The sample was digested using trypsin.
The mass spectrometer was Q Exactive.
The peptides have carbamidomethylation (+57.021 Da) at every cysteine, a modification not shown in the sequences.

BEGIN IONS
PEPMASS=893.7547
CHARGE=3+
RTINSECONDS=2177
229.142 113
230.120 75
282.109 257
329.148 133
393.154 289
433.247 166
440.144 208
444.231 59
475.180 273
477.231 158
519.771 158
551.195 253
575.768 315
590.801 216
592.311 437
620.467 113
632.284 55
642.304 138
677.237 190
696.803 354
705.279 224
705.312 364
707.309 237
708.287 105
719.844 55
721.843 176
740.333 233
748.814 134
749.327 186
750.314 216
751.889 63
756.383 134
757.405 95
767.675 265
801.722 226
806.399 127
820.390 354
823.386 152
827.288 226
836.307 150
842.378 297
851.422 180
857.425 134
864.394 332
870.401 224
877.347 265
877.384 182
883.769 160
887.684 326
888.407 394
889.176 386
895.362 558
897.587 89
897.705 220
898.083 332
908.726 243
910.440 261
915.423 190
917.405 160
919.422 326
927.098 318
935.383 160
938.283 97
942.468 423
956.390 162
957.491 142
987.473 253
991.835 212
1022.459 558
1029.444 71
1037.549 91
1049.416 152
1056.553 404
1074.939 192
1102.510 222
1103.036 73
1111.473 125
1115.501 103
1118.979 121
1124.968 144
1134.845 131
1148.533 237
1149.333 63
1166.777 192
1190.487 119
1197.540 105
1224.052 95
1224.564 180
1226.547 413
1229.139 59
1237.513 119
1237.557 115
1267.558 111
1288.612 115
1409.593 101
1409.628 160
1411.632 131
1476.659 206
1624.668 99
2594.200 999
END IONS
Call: VQWKVDN[Deamidated]ALQSGN[Deamidated]SQESVTEQDSK
Confidence: moderate
Not ruled out: VQ[Deamidated]WKVDNALQSGN[Deamidated]SQESVTEQDSK, very low
Interpreted peaks for the leading candidate: 477.231 [y4], 707.309 [y6], 806.399 [y7], 1022.459 [y9], 575.768 [y10^2+], 1237.557 [y11], 1409.593 [y13], 705.312 [y13^2+], 748.814 [y14^2+], 1624.668 [y15], 1226.547 [y22^2+], 942.468 [b8], 592.311 [b10^2+], 721.843 [b13^2+], 696.803 [y13-NH3^2+], 1037.549 [b9-H2O], 519.771 [b9-NH3^2+], 820.390 [b15-H2O^2+]